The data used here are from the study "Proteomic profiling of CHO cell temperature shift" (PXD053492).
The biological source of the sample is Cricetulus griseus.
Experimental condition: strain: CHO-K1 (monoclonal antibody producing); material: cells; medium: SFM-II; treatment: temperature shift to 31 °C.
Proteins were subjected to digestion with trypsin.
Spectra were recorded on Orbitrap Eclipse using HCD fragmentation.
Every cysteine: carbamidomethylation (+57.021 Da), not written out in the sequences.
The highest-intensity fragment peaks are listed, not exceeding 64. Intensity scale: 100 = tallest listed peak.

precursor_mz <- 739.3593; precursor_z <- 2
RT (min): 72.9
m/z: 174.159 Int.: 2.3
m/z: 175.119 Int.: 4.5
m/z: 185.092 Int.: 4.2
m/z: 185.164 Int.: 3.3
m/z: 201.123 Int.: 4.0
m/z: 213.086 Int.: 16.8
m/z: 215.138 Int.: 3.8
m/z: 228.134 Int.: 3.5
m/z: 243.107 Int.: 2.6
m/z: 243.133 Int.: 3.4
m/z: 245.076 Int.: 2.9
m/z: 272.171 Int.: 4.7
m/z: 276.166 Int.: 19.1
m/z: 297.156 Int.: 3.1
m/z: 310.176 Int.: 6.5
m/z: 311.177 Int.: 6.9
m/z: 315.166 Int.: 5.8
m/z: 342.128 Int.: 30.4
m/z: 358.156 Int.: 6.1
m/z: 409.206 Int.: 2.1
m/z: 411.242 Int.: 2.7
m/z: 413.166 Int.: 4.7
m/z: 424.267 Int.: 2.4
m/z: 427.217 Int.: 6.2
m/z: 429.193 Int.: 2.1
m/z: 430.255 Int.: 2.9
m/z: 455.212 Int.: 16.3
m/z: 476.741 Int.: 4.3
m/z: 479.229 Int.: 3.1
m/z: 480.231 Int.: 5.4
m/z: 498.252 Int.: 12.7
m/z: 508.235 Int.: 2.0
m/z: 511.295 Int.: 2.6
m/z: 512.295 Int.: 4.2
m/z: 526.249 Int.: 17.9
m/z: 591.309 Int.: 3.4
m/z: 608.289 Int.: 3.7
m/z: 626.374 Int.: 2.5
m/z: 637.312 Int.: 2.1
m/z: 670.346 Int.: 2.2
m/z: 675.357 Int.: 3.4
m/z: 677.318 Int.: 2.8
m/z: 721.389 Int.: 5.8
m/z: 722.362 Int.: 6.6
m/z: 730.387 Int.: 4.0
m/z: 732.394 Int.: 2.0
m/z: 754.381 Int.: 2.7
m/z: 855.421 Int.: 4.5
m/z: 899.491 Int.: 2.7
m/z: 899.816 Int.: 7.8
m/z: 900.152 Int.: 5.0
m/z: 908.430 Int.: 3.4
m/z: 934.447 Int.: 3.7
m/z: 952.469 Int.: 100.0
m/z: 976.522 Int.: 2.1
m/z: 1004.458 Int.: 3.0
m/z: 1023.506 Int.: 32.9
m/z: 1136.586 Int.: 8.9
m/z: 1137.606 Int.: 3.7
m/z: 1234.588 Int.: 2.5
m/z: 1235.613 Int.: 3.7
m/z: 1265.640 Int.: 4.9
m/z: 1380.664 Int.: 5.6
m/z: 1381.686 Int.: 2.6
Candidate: PDELAPTYSLDTR - high, 99%
Molecular formula: C64H100N16O24
Calculated mass: 1476.7096 Da
Precursor mass error: -3.8 ppm
Intensity explained: 67%
Bond coverage: 10 of 12
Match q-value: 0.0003
Neutral mass: 1476.704 Da
Peptide ends: one end was not made by the enzyme
Peaks accounted for: y1+ (175.119), a2+ (185.092), internal SL (201.123), b2+ (213.086), internal EL-CO (215.138), internal EL (243.133), internal DE (245.076), y2+ (276.166), b3+ (342.128), a4+ (427.217), b4+ (455.212), y8++ (476.741), a5+ (498.252), b5-H2O+ (508.235), b5+ (526.249), y5+ (591.309), y6+ (754.381), y7+ (855.421), y8+ (952.469), y9+ (1023.506), y10+ (1136.586), y11+ (1265.640), y12+ (1380.664)